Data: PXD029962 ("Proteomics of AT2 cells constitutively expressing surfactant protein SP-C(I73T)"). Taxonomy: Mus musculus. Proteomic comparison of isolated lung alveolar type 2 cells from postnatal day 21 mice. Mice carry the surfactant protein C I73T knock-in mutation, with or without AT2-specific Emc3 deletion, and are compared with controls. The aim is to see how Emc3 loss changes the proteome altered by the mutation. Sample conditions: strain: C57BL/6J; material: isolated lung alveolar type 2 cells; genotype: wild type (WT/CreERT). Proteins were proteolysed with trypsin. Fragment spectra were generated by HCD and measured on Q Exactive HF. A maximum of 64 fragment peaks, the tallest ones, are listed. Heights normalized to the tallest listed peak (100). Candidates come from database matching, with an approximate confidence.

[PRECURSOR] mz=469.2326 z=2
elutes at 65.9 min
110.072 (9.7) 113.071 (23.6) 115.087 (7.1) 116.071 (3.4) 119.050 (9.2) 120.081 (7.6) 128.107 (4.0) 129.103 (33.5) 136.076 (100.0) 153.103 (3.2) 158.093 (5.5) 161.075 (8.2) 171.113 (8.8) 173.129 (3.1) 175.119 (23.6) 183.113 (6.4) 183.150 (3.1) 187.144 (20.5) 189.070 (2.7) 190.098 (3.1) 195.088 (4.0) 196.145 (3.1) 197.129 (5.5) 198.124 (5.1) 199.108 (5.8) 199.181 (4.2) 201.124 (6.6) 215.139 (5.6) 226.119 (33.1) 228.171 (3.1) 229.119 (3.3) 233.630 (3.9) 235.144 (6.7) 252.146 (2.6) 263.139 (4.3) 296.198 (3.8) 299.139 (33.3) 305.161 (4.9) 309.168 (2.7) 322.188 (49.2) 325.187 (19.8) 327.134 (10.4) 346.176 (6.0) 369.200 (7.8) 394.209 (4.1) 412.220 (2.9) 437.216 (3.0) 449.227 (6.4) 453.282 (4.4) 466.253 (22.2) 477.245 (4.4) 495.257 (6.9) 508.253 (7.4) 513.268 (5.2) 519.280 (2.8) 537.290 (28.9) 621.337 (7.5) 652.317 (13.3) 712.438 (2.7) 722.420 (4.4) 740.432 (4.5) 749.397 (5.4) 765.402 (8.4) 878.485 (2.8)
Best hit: GMQLADFR - 0.99
Modifications: none
Mass error: +2.0 ppm
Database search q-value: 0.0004
From protein: Coiled-coil domain containing 170 (Ccdc170, D3YXL0)
Taxon: Mus musculus
Measured neutral mass: 936.451 Da
Assigned peaks:
120.081,immonium F
158.093,y1-NH3
161.075,a2
175.119,y1
189.070,b2
305.161,y2-NH3
322.188,y2
437.216,y3
508.253,y4
621.337,y5
749.397,y6
Further peaks fit a co-eluting peptide: YYVTIIDAPGHR/3 at m/z 468.92, with b2 327.134, y3 369.200, y4 466.253, y5 537.290, y6 652.317, y7 765.402, y8 878.485